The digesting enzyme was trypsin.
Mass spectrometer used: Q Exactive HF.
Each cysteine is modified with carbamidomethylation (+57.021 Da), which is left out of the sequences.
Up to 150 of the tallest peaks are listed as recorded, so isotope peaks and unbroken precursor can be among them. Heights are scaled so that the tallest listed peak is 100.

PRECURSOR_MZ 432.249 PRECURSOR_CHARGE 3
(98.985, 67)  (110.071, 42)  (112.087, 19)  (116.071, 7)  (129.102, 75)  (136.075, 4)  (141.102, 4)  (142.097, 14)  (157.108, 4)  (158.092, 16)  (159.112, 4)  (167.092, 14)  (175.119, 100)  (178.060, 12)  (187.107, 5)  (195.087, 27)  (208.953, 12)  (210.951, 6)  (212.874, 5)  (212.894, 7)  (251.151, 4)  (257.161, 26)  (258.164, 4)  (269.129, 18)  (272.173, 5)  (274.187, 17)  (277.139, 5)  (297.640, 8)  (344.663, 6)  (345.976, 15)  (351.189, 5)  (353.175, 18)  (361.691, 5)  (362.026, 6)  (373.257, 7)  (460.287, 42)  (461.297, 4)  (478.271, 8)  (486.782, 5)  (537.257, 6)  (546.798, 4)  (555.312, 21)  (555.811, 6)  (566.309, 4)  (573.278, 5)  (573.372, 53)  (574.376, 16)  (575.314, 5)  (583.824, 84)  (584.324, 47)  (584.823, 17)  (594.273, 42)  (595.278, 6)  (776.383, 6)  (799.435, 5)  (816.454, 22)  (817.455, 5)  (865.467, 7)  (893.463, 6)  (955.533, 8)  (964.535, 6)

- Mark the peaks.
  y1 +R 175.119, y2 +V 274.187, y3 +V 373.257, y4 +S 460.287, y5 +L 573.372, y7 +QD 816.454, y8++ +R 486.782, y9++ +H 555.312, y10++ +G 583.824, b6++ 361.691, y1-H2O 157.108, y1-NH3 158.092, y2-NH3 257.161, y7-NH3 799.435, y8-NH3 955.533, y8-NH3++ 478.271, y9-NH3++ 546.798, y10-NH3++ 575.314, b6-NH3++ 353.175, internal SV-CO 159.112, internal GH-CO 167.092, internal SV 187.107, internal GH 195.087, internal GHR 351.189, internal HRQD 537.257, Imm-H 110.071, Imm-R-NH3 112.087, y2-NH3 isotope 258.164, y9++ isotope 555.811, y5 isotope 574.376, y10++ isotope 584.324, y10++ 2nd isotope 584.823, y7 isotope 817.455

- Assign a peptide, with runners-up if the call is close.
  KGHRQDLSVVR [confident, 99%]

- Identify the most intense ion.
  Peak at m/z 175.119, assigned y1: the last residue (R), charge 1+.